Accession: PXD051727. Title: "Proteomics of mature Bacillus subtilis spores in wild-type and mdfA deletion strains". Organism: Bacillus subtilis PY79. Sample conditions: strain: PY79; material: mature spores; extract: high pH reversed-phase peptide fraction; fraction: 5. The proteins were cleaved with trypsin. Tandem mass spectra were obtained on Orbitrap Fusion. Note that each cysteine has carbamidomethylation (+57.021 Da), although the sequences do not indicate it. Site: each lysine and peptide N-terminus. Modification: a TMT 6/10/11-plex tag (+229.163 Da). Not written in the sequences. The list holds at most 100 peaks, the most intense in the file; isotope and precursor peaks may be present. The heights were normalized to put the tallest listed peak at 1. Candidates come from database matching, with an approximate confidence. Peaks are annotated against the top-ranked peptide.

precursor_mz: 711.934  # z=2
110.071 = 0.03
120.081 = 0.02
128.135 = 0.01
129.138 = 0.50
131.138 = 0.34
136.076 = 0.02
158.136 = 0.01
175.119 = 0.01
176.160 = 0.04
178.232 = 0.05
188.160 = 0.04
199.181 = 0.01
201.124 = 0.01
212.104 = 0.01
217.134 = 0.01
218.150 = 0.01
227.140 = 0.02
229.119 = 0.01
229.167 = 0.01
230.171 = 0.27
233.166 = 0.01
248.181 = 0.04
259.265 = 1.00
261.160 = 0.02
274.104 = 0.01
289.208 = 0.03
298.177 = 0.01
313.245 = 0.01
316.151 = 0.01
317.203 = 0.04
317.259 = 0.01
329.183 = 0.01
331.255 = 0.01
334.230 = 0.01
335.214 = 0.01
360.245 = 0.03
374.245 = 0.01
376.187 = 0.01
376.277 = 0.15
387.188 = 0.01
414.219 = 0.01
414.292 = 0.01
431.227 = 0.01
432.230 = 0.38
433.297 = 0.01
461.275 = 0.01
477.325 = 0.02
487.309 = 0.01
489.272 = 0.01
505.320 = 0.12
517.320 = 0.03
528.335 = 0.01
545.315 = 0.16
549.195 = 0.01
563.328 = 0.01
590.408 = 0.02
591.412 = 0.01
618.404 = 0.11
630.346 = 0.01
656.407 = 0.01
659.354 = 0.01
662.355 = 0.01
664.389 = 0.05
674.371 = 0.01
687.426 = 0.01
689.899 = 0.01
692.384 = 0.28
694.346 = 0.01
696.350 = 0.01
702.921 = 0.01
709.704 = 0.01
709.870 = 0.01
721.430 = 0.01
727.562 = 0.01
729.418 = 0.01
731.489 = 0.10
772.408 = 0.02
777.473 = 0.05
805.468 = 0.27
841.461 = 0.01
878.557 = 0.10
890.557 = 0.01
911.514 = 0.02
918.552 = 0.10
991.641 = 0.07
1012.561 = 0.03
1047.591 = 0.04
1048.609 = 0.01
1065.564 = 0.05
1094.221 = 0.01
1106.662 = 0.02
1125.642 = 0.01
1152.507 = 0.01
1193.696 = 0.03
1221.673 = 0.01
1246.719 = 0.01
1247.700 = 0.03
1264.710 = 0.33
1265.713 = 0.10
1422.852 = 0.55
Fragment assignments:
y1 376.28
y2 505.32
y3 618.40
y4 731.49
y5 878.56
y6 991.64
y7 1106.66
b1 317.20
b2 432.23
b3 545.32
b4 692.38
b5 805.47
b6 918.55
b7 1047.59
y2-H2O 487.31
b2-H2O 414.22
b4-H2O 674.37
a1 289.21
a3 517.32
a4 664.39
a5 777.47
a6 890.56
DI-CO internal 201.12
DI internal 229.12
IF-CO internal 233.17
IF internal 261.16
IFL internal 374.25
DIF internal 376.19
DIFL internal 489.27
imm. F 120.08
whole tag 230.17
tag reporter 128.14
tag reporter 129.14
tag reporter 131.14
Proposed peptide: SDIFLIEK, probability 0.99
Modifications: only the fixed ones
Calculated monoisotopic mass: 1421.8536 Da
Cleavages seen: 7 of 7
Protein match: Ribonuclease J2 (rnjB, O31760)
Organism: Bacillus subtilis
Observed mass: 1421.853 Da
Residues whose order the peaks leave open: none